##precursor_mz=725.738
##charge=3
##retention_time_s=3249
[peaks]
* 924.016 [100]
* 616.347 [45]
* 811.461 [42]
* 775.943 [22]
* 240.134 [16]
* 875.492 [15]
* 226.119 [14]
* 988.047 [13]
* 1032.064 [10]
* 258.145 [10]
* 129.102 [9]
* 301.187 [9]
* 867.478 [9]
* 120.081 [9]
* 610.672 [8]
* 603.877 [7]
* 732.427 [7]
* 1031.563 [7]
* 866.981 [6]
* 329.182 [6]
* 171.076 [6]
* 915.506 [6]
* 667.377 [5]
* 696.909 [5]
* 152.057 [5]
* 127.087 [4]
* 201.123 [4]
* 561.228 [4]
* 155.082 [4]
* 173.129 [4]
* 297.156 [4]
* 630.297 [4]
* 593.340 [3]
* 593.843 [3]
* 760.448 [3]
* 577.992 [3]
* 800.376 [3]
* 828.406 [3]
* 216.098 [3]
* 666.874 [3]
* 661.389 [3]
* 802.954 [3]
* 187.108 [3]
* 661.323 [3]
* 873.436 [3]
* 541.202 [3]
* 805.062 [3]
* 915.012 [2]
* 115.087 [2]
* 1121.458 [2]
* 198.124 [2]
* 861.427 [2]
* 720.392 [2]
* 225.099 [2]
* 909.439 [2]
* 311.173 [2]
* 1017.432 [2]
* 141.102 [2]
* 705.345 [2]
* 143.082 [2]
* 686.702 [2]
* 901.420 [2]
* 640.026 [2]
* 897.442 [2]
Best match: LSGAPQASAADVVVVHGRRTAI, 0.99
Bond coverage: 11 of 21
Protein's organism: Homo sapiens
Order not fixed by the main ion series: V12-I22
Annotation: [(115.087, "int AA-CO"), (143.082, "int AA"), (173.129, "a2+"), (198.124, "int PQ-CO"), (201.123, "b2+"), (216.098, "int SGA"), (226.119, "int PQ"), (240.134, "b3-H2O+"), (258.145, "b3+"), (297.156, "int APQ"), (301.187, "a4+"), (311.173, "b4-H2O+"), (329.182, "b4+"), (603.877, "y11++"), (640.026, "y19+++"), (661.389, "y12++"), (696.909, "y13++"), (732.427, "y14++"), (775.943, "y15++"), (802.954, "y16-NH3++"), (811.461, "y16++"), (866.981, "y17-NH3++"), (867.478, "y17-NH3++ M+1"), (875.492, "y17++"), (915.012, "y18-H2O++"), (915.506, "y18-NH3++"), (924.016, "y18++"), (988.047, "y20++"), (1031.563, "y21++"), (1032.064, "y21++ M+1")]

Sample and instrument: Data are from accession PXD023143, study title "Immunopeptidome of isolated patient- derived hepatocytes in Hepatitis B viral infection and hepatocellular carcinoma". Organism(s): Homo sapiens. The peptides under study were measured in the absence of a protease digestion step. Recorded with HCD fragmentation (instrument: Orbitrap Fusion Lumos).